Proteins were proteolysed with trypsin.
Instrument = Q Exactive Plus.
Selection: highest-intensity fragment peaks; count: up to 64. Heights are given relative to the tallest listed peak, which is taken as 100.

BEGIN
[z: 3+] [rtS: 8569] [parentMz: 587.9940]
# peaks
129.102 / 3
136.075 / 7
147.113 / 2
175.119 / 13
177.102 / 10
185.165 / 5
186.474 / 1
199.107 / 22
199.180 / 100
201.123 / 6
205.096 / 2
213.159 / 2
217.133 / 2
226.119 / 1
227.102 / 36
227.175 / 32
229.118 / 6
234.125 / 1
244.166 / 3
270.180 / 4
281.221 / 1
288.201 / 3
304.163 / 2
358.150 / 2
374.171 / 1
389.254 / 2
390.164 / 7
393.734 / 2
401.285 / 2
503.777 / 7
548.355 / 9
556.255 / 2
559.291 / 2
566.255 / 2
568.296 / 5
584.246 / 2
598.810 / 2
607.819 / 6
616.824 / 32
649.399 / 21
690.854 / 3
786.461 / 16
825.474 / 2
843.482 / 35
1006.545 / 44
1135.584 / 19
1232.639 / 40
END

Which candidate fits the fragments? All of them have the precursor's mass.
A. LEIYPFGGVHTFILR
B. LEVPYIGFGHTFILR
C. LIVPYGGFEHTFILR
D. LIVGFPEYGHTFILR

(D)

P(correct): 0.99
Peak annotations: 175.12 (y1), 288.20 (y2), 401.29 (y3), 548.36 (y4), 649.40 (y5), 786.46 (y6), 393.73 (y6 2+), 843.48 (y7), 1006.55 (y8), 503.78 (y8 2+), 1135.58 (y9), 568.30 (y9 2+), 1232.64 (y10), 616.82 (y10 2+), 227.18 (b2), 825.47 (y7-H2O), 559.29 (y9-H2O 2+), 598.81 (b11-H2O 2+), 199.18 (a2), 177.10 (internal-GF-CO), 185.17 (internal-IV-CO), 199.11 (internal-PE-CO), 205.10 (internal-GF), 213.16 (internal-IV), 227.10 (internal-PE), 270.18 (internal-IVG), 304.16 (internal-VGF), 358.15 (internal-YGH), 374.17 (internal-FPE), 390.16 (internal-PEY), 584.25 (internal-PEYGH), 136.08 (immonium Y)